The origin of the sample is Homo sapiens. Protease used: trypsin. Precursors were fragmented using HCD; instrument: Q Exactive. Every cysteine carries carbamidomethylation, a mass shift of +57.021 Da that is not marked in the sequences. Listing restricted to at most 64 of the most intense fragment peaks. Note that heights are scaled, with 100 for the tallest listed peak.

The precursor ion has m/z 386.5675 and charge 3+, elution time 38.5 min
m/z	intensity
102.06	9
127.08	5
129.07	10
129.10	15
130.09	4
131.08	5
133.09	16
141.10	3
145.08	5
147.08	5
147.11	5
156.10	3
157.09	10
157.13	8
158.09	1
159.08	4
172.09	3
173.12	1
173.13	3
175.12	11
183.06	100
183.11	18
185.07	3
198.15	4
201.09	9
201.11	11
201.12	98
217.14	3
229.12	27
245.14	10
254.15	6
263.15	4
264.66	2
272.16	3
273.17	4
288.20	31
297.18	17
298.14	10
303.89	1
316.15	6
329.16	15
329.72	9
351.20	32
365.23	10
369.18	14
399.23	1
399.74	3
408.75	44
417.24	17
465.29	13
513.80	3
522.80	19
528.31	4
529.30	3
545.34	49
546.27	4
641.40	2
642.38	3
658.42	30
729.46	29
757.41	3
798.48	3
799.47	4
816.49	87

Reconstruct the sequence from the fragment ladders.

With m/z 386.5675 and charge 3+, the precursor has a neutral mass of 1156.681 Da.

y ions in order from the C-terminus, measured from water plus a proton (19.018):
y1 175.12: +156.10 = R
y2 288.20: +113.08 = L/I
y3 417.24: +129.04 = E
y4 545.34: +128.10 = K
y5 658.42: +113.08 = L/I
y6 729.46: +71.04 = A
y7 816.49: +87.03 = S
Subtracting the last y ion from MH+: 341.20 = a stretch that the mass alone does not identify

Reading, N- to C-terminus: (341.20 Da)SALKELR (unresolved stretches are given as masses). L = Leu or Ile.

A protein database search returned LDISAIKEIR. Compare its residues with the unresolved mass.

The gap of 341.20 is LDI, calculated 341.195.
Calculated mass 1156.682 Da; observed 1156.681 Da.

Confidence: 0.99
Peak identities:
- 201.12: a(2)+
- 816.49: y(7)+
- 545.34: y(4)+
- 408.75: y(7)++
- 288.20: y(2)+
- 658.42: y(5)+
- 729.46: y(6)+
- 229.12: b(2)+
- 522.80: y(9)++
- 417.24: y(3)+
- 465.29: y(8)++
- 175.12: y(1)+
- 365.23: y(6)++
- 298.14: int(DIS-H2O)
- 329.72: y(5)++
- 102.06: immonium E
- 254.15: int(ISA-H2O)
- 316.15: int(DIS)
- 131.08: int(SA-CO)
- 799.47: y(7)-NH3+
- 159.08: int(SA)
- 528.31: y(4)-NH3+
- 273.17: y(4)++
- 513.80: y(9)-H2O++
- 399.74: y(7)-H2O++
- 272.16: int(ISA)
- 798.48: y(7)-H2O+
- 264.66: y(4)-NH3++
- 641.40: y(5)-NH3+
- 399.23: y(3)-H2O+
- 158.09: y(1)-NH3+